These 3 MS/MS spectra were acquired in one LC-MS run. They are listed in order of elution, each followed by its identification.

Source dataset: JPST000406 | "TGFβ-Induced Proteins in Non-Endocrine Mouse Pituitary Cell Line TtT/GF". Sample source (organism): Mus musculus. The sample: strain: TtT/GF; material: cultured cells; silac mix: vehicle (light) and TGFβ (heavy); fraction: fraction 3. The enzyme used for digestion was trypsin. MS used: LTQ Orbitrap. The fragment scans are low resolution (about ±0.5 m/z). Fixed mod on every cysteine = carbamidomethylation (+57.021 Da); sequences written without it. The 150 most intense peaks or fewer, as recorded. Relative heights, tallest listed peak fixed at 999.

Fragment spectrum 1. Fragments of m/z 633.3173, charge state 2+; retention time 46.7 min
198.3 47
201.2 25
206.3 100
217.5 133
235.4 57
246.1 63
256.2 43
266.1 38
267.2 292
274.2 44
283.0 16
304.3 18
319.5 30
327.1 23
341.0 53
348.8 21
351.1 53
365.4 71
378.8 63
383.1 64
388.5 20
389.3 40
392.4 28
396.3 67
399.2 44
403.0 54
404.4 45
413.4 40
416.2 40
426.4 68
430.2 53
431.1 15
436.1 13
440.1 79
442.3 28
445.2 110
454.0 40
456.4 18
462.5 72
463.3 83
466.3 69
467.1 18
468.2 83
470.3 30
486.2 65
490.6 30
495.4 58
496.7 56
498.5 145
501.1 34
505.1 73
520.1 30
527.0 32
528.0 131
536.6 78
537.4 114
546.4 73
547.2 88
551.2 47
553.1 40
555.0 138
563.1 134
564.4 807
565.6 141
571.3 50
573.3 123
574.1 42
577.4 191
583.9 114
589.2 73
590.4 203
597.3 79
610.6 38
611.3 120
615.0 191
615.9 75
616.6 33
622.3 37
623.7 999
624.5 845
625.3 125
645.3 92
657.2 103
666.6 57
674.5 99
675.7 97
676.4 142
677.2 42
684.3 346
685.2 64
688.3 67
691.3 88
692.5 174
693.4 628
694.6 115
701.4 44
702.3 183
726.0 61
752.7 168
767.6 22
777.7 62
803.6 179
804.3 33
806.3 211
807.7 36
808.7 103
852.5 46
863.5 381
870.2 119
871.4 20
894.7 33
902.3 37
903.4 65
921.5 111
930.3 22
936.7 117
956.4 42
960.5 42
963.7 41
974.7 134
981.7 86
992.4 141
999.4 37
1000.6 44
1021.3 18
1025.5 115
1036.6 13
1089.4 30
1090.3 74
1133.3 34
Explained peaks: 267.2 [y2]; 396.3 [y3]; 564.4 [y5]; 693.4 [y6]; 806.3 [y7]; 863.5 [y8]; 992.4 [y9]; 274.2 [b3]; 573.3 [b6]; 702.3 [b7]; 999.4 [b10]; 256.2 [b3-H2O]; 442.3 [b5-H2O]; 684.3 [b7-H2O]; 852.5 [b9-H2O]; 246.1 [a3]; 574.1 [b6 M+1]; 685.2 [b7-H2O M+1]; 694.6 [y6 M+1]
Match: SSVEGLEPAENK(+6.02) [very strong]
PTMs: a heavy SILAC label on K12 | Elemental formula: C46[13C]6H86N14O22 | Error: -3.3 ppm | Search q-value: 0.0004 | From protein: Signal recognition particle 14 kDa protein (Srp14, P16254) | Protein positions: 44-55 | Taxon: Mus musculus

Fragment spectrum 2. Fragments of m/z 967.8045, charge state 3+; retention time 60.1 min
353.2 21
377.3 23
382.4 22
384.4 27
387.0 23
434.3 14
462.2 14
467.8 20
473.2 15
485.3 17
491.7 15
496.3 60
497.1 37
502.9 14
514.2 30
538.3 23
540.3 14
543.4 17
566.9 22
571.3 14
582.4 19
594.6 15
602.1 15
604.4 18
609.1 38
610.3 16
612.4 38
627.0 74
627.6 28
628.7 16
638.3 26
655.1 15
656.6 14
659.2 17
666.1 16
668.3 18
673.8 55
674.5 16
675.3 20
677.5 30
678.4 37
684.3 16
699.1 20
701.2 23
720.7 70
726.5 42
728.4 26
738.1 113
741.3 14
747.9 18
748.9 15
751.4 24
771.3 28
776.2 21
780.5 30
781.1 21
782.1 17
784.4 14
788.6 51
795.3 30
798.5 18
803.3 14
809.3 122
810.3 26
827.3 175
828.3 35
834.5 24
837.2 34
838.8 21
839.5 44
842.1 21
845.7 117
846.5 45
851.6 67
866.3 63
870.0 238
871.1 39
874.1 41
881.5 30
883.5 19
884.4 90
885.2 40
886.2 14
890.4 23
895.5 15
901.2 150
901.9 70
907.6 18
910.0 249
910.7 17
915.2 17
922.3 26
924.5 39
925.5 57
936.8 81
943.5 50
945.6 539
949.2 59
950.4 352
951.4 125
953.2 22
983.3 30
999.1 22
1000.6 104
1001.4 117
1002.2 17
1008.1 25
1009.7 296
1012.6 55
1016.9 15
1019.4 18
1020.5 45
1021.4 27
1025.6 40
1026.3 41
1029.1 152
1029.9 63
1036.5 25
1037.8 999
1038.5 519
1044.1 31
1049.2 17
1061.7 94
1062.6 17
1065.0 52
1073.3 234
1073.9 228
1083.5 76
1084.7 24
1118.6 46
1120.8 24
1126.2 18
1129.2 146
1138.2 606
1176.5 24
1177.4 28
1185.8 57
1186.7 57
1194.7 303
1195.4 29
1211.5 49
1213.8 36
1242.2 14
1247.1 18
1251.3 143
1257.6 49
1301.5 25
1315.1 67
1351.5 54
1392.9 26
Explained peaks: 538.3 [y4]; 780.5 [y6]; 851.6 [y7]; 738.1 [y13^2]; 845.7 [y15^2]; 910.0 [y16^2]; 945.6 [y17^2]; 1009.7 [y18^2]; 1037.8 [y19^2]; 1073.3 [y20^2]; 1138.2 [y21^2]; 1194.7 [y22^2]; 1251.3 [y23^2]; 514.2 [b5]; 827.3 [b8]; 884.4 [b9]; 1012.6 [b10]; 1083.5 [b11]; 1211.5 [b12]; 1061.7 [b21^2]; 1000.6 [y18-H2O^2]; 1029.1 [y19-H2O^2]; 1129.2 [y21-H2O^2]; 901.2 [y25^3 or y16-H2O^2]; 936.8 [y17-H2O^2 or y17-NH3^2]; 828.3 [b8 M+1]; 885.2 [b9 M+1]; 1084.7 [b11 M+1]
Match: SIEALLEAGQAQDTQASHAEANQQQTR(+6.02) [very strong]
PTMs: a heavy SILAC label on R27 | Elemental formula: C111[13C]6H191N39O47 | Error: -1.3 ppm | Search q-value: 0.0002

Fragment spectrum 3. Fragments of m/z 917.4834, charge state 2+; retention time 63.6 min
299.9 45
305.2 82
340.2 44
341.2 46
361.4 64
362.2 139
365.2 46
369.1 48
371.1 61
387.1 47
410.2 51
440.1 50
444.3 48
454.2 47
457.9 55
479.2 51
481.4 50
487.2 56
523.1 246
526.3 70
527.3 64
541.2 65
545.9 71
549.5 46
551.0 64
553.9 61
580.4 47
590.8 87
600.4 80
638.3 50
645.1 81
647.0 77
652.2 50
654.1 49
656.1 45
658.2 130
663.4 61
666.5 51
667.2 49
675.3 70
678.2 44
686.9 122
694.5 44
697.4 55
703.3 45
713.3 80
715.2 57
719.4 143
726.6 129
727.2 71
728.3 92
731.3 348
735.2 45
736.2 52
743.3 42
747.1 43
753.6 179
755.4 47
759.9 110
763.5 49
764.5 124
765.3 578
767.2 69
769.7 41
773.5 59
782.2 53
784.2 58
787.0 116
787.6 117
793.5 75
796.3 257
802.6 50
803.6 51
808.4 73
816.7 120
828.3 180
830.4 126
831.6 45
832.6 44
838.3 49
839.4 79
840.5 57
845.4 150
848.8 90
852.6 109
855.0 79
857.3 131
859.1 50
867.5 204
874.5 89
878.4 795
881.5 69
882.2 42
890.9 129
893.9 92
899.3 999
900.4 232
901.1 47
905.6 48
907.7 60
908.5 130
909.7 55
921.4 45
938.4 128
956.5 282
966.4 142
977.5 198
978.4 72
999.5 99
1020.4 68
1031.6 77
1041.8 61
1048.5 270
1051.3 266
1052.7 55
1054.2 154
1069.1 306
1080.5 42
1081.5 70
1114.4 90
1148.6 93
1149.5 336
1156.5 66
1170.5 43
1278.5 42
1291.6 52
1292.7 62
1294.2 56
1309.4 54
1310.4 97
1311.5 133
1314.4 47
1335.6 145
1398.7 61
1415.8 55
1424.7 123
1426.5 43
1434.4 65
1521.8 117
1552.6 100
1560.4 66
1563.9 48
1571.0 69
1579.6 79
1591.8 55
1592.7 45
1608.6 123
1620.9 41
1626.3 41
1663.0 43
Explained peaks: 410.2 [y3]; 523.1 [y4]; 765.3 [y6]; 878.4 [y7]; 977.5 [y8]; 1048.5 [y9]; 1149.5 [y10]; 1278.5 [y11]; 1335.6 [y12]; 1521.8 [y14]; 857.3 [b9]; 1311.5 [b13]; 1424.7 [b14]; 1552.6 [b15]; 938.4 [b10-H2O]; 908.5 [precursor-H2O^2]; 978.4 [y8 M+1]
Match: IQAGEGETAVLNQLQEK(+6.02) [very strong]
PTMs: a heavy SILAC label on K17 | Elemental formula: C71[13C]6H130N22O29 | Error: -2.9 ppm | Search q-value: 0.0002 | From protein: Early endosome antigen 1 (Eea1, Q8BL66) | Protein positions: 553-569 | Taxon: Mus musculus